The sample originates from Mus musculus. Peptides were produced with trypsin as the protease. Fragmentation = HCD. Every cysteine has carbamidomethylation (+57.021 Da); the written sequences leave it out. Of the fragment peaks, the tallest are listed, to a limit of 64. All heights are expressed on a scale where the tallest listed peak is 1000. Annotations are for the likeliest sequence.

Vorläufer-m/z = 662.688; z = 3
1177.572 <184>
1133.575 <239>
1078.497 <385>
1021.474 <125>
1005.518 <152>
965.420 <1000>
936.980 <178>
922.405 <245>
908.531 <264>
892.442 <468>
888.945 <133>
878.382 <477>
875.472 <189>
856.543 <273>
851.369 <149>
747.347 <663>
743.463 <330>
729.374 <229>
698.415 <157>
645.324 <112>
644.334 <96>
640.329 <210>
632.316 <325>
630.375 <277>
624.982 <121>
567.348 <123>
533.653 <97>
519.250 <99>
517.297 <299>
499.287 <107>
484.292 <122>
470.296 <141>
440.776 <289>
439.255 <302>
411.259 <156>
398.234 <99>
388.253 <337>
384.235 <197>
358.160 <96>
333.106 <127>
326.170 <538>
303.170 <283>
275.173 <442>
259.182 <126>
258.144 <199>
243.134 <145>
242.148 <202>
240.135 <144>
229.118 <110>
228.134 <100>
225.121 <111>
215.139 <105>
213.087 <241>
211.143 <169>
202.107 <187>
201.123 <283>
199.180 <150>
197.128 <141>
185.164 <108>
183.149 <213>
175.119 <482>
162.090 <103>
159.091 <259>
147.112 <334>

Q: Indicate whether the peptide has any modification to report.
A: No reportable modification.

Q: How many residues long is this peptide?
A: Its length is 17 residues.

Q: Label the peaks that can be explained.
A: 147.11 -> y1 +K; 275.17 -> y2 +Q; 388.25 -> y3 +I; 517.30 -> y4 +E; 632.32 -> y5 +D; 747.35 -> y6 +D; 878.38 -> y7 +M; 965.42 -> y8 +S; 1078.50 -> y9 +L; 1177.57 -> y10 +V; 936.98 -> y16++; 211.14 -> b2 +LP; 326.17 -> b3 +D; 439.26 -> b4 +L; 908.53 -> b8; 258.14 -> y2-NH3; 499.29 -> y4-H2O; 183.15 -> a2; 411.26 -> a4; 201.12 -> internal-LS; 213.09 -> internal-PD; 215.14 -> internal-EI-CO; 225.12 -> internal-EI-H2O; 229.12 -> internal-DL; 242.15 -> internal-IQ; 243.13 -> internal-EI; 358.16 -> internal-DEI; 470.30 -> internal-DLIK; 567.35 -> internal-PDLIK

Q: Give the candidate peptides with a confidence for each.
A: LPDLIKEVLSMDDEIQK (confidence 0.99)

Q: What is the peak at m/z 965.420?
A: The peak at m/z 965.420 is assigned to y8, which represents the last 8 residues (SMDDEIQK), charge 1+.

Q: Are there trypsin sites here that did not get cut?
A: 1; cleavage was missed after K6.

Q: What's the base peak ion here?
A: At m/z 965.420 the ion is y8, which denotes the last 8 residues (SMDDEIQK), charge 1+.